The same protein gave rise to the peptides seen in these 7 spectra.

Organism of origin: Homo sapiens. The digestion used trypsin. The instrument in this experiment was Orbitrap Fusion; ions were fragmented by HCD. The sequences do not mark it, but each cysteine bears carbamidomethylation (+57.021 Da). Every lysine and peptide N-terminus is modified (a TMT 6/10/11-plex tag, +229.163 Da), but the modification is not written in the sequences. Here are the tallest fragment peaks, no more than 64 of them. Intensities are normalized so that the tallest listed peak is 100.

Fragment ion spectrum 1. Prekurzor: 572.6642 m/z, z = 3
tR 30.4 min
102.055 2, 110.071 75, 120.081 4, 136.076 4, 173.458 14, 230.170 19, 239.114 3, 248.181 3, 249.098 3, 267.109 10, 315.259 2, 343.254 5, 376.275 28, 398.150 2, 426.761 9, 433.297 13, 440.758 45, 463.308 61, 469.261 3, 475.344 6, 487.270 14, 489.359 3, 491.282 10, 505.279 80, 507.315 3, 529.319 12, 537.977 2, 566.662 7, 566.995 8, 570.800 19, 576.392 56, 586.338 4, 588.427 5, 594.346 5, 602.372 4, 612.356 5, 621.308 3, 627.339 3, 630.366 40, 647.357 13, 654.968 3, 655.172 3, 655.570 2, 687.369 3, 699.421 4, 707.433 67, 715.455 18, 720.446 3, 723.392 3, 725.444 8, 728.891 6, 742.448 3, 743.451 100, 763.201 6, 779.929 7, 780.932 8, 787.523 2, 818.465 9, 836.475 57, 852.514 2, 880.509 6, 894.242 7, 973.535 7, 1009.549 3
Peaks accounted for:
| m/z | ion |
|---|---|
| 376.275 | y1 +K |
| 463.308 | y2 +S |
| 576.392 | y3 +L |
| 707.433 | y4 +M |
| 836.475 | y5 +E |
| 973.535 | y6 +H |
| 487.270 | y6^2 |
| 687.369 | y10^2 |
| 343.254 | b1 +I |
| 529.319 | b3 +GE |
| 630.366 | b4 +T |
| 743.451 | b5 +L |
| 880.509 | b6 +H |
| 440.758 | b6^2 |
| 1009.549 | b7 +E |
| 505.279 | b7^2 |
| 570.800 | b8^2 +M |
| 627.339 | b9^2 +L |
| 818.465 | y5-H2O |
| 612.356 | b4-H2O |
| 725.444 | b5-H2O |
| 315.259 | a1 |
| 602.372 | a4 |
| 715.455 | a5 |
| 852.514 | a6 |
| 566.662 | parent-H2O^3 |
| 239.114 | HE-CO internal |
| 249.098 | HE-H2O internal |
| 267.109 | HE internal |
| 398.150 | HEM internal |
| 102.055 | immonium E |
| 110.071 | immonium H |
| 230.170 | intact tag |
| 566.995 | parent-H2O^3+i |
Candidate peptides:
1) IGETLHEMLSK	high

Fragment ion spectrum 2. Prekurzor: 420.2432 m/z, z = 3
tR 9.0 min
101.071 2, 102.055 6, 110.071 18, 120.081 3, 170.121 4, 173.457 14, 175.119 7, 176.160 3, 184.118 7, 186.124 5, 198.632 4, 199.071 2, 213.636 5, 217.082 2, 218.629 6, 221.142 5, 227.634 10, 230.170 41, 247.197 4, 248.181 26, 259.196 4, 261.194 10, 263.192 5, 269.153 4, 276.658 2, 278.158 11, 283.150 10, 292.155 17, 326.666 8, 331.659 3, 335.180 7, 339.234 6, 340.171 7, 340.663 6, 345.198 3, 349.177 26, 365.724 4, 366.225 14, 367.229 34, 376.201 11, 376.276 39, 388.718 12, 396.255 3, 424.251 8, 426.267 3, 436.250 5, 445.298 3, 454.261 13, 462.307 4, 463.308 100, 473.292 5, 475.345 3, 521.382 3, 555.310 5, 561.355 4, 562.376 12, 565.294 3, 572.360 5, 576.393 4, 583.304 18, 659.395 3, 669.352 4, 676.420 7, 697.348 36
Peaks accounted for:
| m/z | ion |
|---|---|
| 376.276 | y1 +K |
| 463.308 | y2 +S |
| 562.376 | y3 +V |
| 676.420 | y4 +N |
| 367.229 | b1 +H |
| 184.118 | b1^2 |
| 454.261 | b2 +S |
| 227.634 | b2^2 |
| 583.304 | b3 +E |
| 292.155 | b3^2 |
| 697.348 | b4 +N |
| 349.177 | b4^2 |
| 445.298 | y2-H2O |
| 659.395 | y4-NH3 |
| 436.250 | b2-H2O |
| 218.629 | b2-H2O^2 |
| 565.294 | b3-H2O |
| 283.150 | b3-H2O^2 |
| 340.171 | b4-H2O^2 |
| 340.663 | b4-NH3^2 |
| 339.234 | a1 |
| 426.267 | a2 |
| 555.310 | a3 |
| 669.352 | a4 |
| 199.071 | SE-H2O internal |
| 217.082 | SE internal |
| 102.055 | immonium E |
| 110.071 | immonium H |
| 230.170 | intact tag |
Candidate peptides:
1) HSENVSK	high

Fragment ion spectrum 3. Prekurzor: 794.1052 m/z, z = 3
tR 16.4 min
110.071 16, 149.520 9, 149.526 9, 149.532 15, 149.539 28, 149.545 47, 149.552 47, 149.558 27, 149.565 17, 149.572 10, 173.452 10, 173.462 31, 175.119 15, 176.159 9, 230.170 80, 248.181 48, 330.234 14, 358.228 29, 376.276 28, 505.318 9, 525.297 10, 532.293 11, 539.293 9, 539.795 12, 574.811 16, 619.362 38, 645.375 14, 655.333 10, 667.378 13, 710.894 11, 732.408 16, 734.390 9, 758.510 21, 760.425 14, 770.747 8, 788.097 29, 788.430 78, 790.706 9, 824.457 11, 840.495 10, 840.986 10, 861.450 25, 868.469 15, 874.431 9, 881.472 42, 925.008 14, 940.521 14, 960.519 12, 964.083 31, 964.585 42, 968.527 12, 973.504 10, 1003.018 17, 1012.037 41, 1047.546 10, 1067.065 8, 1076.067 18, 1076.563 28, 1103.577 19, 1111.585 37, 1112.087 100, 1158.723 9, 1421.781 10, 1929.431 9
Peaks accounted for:
| m/z | ion |
|---|---|
| 376.276 | y1 +K |
| 505.318 | y2 +E |
| 619.362 | y3 +N |
| 734.390 | y4 +D |
| 667.378 | y8^2 |
| 710.894 | y9^2 +S |
| 760.425 | y10^2 +V |
| 868.469 | y12^2 +SE |
| 925.008 | y13^2 +L |
| 968.527 | y14^2 +S |
| 1012.037 | y15^2 +S |
| 358.228 | b1 +Q |
| 532.293 | b3 +SS |
| 645.375 | b4 +L |
| 732.408 | b5 +S |
| 861.450 | b6 +E |
| 960.519 | b7 +V |
| 1047.546 | b8 +S |
| 881.472 | b13^2 |
| 1003.018 | b15^2 +NE |
| 330.234 | a1 |
| 788.097 | parent-H2O^3 |
| 788.430 | parent-NH3^3 |
| 230.170 | intact tag |
Candidate peptides:
1) QSSLSEVSGGQKDNEK	high

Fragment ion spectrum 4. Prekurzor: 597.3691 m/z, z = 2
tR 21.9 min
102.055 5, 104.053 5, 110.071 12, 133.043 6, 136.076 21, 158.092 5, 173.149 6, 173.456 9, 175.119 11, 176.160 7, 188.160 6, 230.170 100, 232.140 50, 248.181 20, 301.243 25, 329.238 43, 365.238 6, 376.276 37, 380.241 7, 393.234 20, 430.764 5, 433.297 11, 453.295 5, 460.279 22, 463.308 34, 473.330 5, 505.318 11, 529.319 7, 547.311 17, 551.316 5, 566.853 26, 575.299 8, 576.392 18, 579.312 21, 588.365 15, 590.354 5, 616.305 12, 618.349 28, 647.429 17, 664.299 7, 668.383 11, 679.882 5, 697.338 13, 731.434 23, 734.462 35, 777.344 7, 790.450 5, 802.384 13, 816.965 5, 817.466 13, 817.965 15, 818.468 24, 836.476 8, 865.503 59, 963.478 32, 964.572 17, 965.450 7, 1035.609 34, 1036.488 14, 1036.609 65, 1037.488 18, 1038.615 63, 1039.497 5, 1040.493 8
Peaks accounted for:
| m/z | ion |
|---|---|
| 376.276 | y1 +K |
| 463.308 | y2 +S |
| 576.392 | y3 +I |
| 647.429 | y4 +A |
| 734.462 | y5 +S |
| 865.503 | y6 +M |
| 329.238 | b1 +V |
| 460.279 | b2 +M |
| 547.311 | b3 +S |
| 618.349 | b4 +A |
| 731.434 | b5 +I |
| 818.468 | b6 +S |
| 301.243 | a1 |
| 590.354 | a4 |
| 588.365 | parent-H2O^2 |
| 104.053 | immonium M |
| 230.170 | intact tag |
Candidate peptides:
1) VMSAISK	high

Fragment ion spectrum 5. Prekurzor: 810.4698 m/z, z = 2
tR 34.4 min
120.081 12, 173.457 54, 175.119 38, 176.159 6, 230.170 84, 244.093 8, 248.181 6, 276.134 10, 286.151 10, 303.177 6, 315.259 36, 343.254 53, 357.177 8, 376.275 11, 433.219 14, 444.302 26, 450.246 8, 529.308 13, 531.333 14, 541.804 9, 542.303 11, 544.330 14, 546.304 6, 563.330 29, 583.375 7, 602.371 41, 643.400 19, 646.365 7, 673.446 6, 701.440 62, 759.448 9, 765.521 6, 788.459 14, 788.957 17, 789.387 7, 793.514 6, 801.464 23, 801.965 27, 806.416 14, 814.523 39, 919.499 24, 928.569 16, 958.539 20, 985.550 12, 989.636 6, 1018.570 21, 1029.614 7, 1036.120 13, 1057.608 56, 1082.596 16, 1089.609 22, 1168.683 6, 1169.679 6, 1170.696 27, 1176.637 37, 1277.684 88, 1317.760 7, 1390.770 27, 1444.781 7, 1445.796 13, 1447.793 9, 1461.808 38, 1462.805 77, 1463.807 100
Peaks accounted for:
| m/z | ion |
|---|---|
| 175.119 | y1 +R |
| 303.177 | y2 +Q |
| 450.246 | y3 +F |
| 563.330 | y4 +I |
| 806.416 | y6 +NE |
| 919.499 | y7 +I |
| 1018.570 | y8 +V |
| 1089.609 | y9 +A |
| 1176.637 | y10 +S |
| 1277.684 | y11 +T |
| 343.254 | b1 +L |
| 444.302 | b2 +T |
| 531.333 | b3 +S |
| 602.371 | b4 +A |
| 701.440 | b5 +V |
| 814.523 | b6 +I |
| 928.569 | b7 +N |
| 1057.608 | b8 +E |
| 1170.696 | b9 +I |
| 1317.760 | b10 +F |
| 286.151 | y2-NH3 |
| 433.219 | y3-NH3 |
| 546.304 | y4-NH3 |
| 789.387 | y6-NH3 |
| 315.259 | a1 |
| 673.446 | a5 |
| 1029.614 | a8 |
| 801.464 | parent-H2O^2 |
| 244.093 | NE internal |
| 276.134 | FQ internal |
| 357.177 | INE internal |
| 120.081 | immonium F |
| 230.170 | intact tag |
| 801.965 | parent-H2O^2+i |
Candidate peptides:
1) LTSAVINEIFQR	high

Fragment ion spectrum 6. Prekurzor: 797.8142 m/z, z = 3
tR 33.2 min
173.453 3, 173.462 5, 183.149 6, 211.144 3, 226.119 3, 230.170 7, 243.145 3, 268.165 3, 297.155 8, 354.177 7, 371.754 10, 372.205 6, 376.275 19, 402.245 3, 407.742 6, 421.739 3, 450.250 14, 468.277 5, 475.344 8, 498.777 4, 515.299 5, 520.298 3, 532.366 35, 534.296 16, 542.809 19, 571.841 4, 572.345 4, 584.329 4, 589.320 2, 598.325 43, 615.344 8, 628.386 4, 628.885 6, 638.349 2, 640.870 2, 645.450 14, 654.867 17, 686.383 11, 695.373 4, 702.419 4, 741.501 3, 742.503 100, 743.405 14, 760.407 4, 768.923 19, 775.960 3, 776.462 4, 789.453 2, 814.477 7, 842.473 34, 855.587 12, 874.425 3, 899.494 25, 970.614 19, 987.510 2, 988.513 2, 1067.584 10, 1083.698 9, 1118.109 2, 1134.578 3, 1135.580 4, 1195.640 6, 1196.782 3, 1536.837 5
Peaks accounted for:
| m/z | ion |
|---|---|
| 376.275 | y1 +K |
| 475.344 | y2 +V |
| 532.366 | y3 +G |
| 645.450 | y4 +L |
| 742.503 | y5 +P |
| 371.754 | y5^2 |
| 855.587 | y6 +L |
| 970.614 | y7 +D |
| 1083.698 | y8 +L |
| 1196.782 | y9 +L |
| 468.277 | b2 +TH |
| 615.344 | b3 +F |
| 686.383 | b4 +A |
| 743.405 | b5 +G |
| 372.205 | b5^2 |
| 842.473 | b6 +V |
| 421.739 | b6^2 |
| 899.494 | b7 +G |
| 450.250 | b7^2 |
| 498.777 | b8^2 +P |
| 1067.584 | b9 +A |
| 534.296 | b9^2 |
| 1195.640 | b10 +Q |
| 598.325 | b10^2 |
| 654.867 | b11^2 +L |
| 1536.837 | b13 +LD |
| 768.923 | b13^2 |
| 589.320 | b10-H2O^2 |
| 760.407 | b13-NH3^2 |
| 814.477 | a6 |
| 183.149 | LP-CO internal |
| 211.144 | LP internal |
| 226.119 | GPA internal |
| 268.165 | PLG internal |
| 297.155 | PAQ internal |
| 354.177 | GPAQ internal |
| 638.349 | PAQLLD internal |
| 230.170 | intact tag |
Candidate peptides:
1) THFAGVGPAQLLDLPLGVK	high
Likely co-fragmented peptide: KNAPCILFIDEIDAVGR [z=3] - y4 402.245, y8 874.425, y9 987.510, y10 1134.578

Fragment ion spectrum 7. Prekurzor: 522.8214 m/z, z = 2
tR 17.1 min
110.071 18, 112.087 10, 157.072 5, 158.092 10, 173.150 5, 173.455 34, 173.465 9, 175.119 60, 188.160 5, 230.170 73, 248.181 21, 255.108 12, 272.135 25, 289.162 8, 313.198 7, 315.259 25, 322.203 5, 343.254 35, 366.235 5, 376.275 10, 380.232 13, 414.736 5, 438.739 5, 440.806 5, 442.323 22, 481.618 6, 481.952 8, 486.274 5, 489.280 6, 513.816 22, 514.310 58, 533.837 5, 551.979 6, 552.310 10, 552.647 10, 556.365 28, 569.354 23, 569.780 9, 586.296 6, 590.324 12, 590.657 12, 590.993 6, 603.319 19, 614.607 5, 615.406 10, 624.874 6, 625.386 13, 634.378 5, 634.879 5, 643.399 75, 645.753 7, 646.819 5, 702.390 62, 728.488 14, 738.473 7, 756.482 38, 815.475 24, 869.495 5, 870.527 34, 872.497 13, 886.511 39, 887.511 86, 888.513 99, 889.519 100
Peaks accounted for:
| m/z | ion |
|---|---|
| 175.119 | y1 +R |
| 289.162 | y2 +N |
| 489.280 | y4 +SI |
| 603.319 | y5 +N |
| 702.390 | y6 +V |
| 343.254 | b1 +I |
| 442.323 | b2 +V |
| 556.365 | b3 +N |
| 643.399 | b4 +S |
| 756.482 | b5 +I |
| 870.527 | b6 +N |
| 158.092 | y1-NH3 |
| 272.135 | y2-NH3 |
| 586.296 | y5-NH3 |
| 625.386 | b4-H2O |
| 738.473 | b5-H2O |
| 315.259 | a1 |
| 615.406 | a4 |
| 728.488 | a5 |
| 513.816 | parent-H2O^2 |
| 514.310 | parent-NH3^2 |
| 112.087 | immonium R-NH3 |
| 230.170 | intact tag |
Candidate peptides:
1) IVNSINR	high

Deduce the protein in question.
Fibrous sheath-interacting protein 2 (FSIP2, Q5CZC0).